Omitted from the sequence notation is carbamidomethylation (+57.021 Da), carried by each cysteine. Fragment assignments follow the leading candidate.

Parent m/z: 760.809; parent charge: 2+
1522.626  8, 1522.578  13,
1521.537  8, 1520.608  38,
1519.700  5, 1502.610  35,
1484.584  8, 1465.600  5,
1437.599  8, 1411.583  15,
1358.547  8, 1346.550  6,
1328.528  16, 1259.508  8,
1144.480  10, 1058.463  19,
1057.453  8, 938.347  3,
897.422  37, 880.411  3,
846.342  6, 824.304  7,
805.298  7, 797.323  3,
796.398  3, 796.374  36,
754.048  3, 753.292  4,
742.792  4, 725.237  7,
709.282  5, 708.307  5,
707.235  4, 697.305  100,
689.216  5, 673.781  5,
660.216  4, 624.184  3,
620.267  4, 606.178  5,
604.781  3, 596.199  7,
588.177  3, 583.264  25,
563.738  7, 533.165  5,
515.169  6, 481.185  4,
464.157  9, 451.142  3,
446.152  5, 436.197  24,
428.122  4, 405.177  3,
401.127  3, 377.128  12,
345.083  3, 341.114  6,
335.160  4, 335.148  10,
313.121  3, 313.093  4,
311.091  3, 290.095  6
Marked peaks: {"y2": 335.148, "y3": 436.197, "y4": 583.264, "y5": 697.305, "y6": 796.374, "y7": 897.422, "y8": 1057.453, "y9": 1144.480, "y10": 1259.508, "y11": 1346.550, "y11++": 673.781, "b4": 377.128, "b5": 464.157, "b6": 624.184, "b7": 725.237, "b8": 824.304, "b9": 938.347, "y9-H2O++": 563.738, "y11-H2O": 1328.528, "b5-H2O": 446.152, "b6-H2O": 606.178, "a6": 596.199, "prec": 1520.608, "SSD internal": 290.095}
Best candidate: SSSDSCTVNFTCR [99%]
PTMs: only the fixed ones; Molecular formula: C58H93N19O25S2; Matched intensity: 61%; Observed mass: 1519.603 Da; Residues the ladder does not order: C12-R13

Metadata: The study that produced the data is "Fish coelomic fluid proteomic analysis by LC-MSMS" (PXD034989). Protease: trypsin. Instrument for these spectra: timsTOF Pro.